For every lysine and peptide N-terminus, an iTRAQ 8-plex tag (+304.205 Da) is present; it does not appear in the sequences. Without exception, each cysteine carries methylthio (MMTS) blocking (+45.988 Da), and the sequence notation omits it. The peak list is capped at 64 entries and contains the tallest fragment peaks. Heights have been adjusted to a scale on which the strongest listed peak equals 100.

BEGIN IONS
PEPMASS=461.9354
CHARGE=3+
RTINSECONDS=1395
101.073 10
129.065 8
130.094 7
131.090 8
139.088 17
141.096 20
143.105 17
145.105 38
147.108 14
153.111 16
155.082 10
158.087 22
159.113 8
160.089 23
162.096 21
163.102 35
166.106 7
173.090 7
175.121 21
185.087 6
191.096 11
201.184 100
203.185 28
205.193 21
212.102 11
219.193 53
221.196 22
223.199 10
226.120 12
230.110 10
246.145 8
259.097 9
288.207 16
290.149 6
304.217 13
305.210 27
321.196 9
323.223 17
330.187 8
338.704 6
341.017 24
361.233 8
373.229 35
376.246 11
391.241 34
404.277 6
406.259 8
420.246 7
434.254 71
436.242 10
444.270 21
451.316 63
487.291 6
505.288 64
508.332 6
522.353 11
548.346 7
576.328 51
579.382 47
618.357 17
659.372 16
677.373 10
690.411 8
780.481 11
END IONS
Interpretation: EAATQGAK
Match confidence: very likely
Modifications: only the fixed ones
Mass error: -9.8 ppm
Protein: Omega-amidase NIT2 (NIT2, Q9NQR4)
Position in protein: 30-37
Measured neutral mass: 1382.784 Da
Order not shown by the fragments: Q5-G6
Assigned peaks:
y1	451.316
y2	522.353
b1	434.254
b2	505.288
b3	576.328
b4	677.373
y4-NH3	690.411
a1	406.259
cleaved tag	305.210

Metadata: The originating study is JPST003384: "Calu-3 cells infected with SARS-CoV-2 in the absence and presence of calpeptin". The sample under study is from Homo sapiens. The study examines how the proteome of the human lung adenocarcinoma cell line Calu-3 changes on SARS-CoV-2 infection. Infection was done with and without calpeptin, a cysteine protease inhibitor that acts on the viral protease Mpro and on host cathepsin L and calpain. Each sample was fractionated, apparently by cation exchange, and the fractions were analysed by LC-MS/MS. Sample details: strain: Calu-3; material: cells. Protease used: trypsin. Which instrument? TripleTOF 5600.